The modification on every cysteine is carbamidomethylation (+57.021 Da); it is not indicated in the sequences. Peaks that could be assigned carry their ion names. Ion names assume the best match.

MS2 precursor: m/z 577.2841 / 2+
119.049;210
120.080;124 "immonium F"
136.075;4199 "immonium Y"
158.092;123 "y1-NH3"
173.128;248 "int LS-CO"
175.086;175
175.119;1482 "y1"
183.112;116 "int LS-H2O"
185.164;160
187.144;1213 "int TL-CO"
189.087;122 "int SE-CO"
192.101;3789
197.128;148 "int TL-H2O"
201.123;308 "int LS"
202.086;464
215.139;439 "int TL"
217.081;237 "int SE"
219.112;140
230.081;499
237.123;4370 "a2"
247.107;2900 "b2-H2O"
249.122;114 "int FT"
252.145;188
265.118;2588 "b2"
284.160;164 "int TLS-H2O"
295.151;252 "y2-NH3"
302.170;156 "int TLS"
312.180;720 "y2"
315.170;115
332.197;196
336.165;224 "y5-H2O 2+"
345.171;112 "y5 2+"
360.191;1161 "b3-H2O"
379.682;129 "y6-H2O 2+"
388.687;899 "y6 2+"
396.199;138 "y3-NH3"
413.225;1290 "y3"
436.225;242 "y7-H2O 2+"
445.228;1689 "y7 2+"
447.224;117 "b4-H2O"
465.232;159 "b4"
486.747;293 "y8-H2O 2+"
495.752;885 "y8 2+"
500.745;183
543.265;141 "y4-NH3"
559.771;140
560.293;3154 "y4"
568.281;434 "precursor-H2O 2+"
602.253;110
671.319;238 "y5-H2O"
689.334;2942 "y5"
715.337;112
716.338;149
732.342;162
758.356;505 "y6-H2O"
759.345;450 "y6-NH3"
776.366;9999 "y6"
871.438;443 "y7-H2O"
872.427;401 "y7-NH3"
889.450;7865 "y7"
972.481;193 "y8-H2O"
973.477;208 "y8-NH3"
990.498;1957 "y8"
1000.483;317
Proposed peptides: {"YTLSEFTHR": 0.99}
Mods: none; Molecular formula: C52H76N14O16; Calculated monoisotopic mass: 1152.5564 Da; Backbone bonds with an ion: 8 of 8; From protein: Protein N-terminal glutamine amidohydrolase (NTAQ1, Q96HA8); Residues: 191-199; Protein's organism: Homo sapiens; Neutral mass: 1152.554 Da

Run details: The sample under study is from Homo sapiens. These are HCD spectra.